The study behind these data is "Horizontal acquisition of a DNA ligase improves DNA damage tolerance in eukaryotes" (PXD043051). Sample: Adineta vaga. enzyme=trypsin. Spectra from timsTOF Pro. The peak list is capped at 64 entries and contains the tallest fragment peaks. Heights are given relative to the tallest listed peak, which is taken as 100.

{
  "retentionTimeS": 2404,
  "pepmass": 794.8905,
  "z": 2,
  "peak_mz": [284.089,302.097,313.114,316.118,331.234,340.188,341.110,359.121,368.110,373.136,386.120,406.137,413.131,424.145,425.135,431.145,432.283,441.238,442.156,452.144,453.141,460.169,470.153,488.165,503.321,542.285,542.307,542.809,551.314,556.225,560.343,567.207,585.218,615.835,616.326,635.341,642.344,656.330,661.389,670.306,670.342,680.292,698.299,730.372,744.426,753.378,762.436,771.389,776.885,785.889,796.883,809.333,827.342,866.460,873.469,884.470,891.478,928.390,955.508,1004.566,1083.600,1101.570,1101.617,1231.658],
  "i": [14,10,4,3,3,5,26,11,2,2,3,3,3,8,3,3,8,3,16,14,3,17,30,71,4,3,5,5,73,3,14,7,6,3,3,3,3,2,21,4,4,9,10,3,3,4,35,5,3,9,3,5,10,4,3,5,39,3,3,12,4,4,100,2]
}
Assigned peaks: 331.234: y3 +LAK | 432.283: y4 +T | 503.321: y5 +A | 560.343: y6 +G | 661.389: y7 +T | 762.436: y8 +T | 891.478: y9 +E | 1004.566: y10 +L | 1101.617: y11 +P | 551.314: y11^2 | 615.835: y12^2 +E | 730.372: y15^2 +GDG | 302.097: b3 +EGD | 359.121: b4 +G | 488.165: b5 +E | 585.218: b6 +P | 698.299: b7 +L | 827.342: b8 +E | 928.390: b9 +T | 744.426: y8-H2O | 873.469: y9-H2O | 1083.600: y11-H2O | 542.307: y11-H2O^2 | 635.341: y13-H2O^2 | 284.089: b3-H2O | 341.110: b4-H2O | 470.153: b5-H2O | 567.207: b6-H2O | 680.292: b7-H2O | 809.333: b8-H2O | 460.169: a5 | 670.306: a7 | 785.889: parent-H2O^2 | 340.188: internal EPL | 441.238: internal PLET | 542.285: internal PLETT | 542.809: y11-H2O^2 isotope
Top candidate: EGDGEPLETTGATLAK, high
Monoisotopic mass: 1587.7628 Da
Bonds covered: 12 of 15
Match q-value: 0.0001